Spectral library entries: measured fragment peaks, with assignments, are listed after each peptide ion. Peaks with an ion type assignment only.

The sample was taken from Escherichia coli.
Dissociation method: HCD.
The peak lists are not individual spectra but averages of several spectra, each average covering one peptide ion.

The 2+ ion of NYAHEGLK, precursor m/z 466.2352
102.055:9 (imm(E))
110.072:100 (imm(H))
129.103:63 (y1-H2O)
130.087:34 (y1-NH3)
136.076:72 (imm(Y))
147.113:45 (y1)
181.109:8 (int AH-CO)
209.104:21 (int AH)
250.119:67 (a2)
267.109:7 (int HE)
278.114:11 (b2)
317.218:13 (y3)
338.146:10 (int AHE)
395.167:9 (int AHEG)
409.215:10 (y7++)
428.251:8 (y4-H2O)
437.214:8 (int HEGL)
446.261:17 (y4)
583.321:26 (y5)
654.358:47 (y6)
Certainty: 0.99